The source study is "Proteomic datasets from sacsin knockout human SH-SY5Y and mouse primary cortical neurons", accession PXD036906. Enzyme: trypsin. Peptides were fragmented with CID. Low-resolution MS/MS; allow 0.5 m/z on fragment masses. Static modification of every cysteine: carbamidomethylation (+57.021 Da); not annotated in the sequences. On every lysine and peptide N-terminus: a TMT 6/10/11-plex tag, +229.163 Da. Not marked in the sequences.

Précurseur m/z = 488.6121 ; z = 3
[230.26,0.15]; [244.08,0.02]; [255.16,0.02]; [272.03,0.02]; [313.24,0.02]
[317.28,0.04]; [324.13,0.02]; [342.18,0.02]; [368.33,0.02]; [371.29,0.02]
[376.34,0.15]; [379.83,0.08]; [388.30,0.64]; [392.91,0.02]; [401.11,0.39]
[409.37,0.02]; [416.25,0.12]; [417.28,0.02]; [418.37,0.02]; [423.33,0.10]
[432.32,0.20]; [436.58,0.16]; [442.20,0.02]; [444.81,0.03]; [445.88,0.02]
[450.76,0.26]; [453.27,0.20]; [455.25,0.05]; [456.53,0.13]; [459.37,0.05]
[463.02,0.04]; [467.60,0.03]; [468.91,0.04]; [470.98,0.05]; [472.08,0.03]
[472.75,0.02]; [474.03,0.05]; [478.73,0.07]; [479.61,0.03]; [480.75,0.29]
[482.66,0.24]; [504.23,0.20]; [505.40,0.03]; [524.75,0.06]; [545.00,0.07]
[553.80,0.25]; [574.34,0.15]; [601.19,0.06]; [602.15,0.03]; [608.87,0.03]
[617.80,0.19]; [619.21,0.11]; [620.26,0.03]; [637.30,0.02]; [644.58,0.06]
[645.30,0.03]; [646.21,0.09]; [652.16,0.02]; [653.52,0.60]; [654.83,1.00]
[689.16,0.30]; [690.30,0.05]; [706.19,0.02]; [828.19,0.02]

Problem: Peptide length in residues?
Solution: It contains 9 residues.

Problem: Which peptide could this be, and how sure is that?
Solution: SVASDRDQK 99%

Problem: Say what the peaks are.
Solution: 376.34 is y1 +K, 504.23 is y2 +Q, 619.21 is y3 +D, 524.75 is y7^2+, 317.28 is b1 +S, 416.25 is b2 +V, 689.16 is b5 +ASD, 423.33 is b6^2+ +R, 388.30 is y4^2+ or a2, 574.34 is b4 or y8^2+, 482.66 is prec-H2O^3+, 417.28 is b2 isotope, 505.40 is y2 isotope, 620.26 is y3 isotope, 690.30 is b5 isotope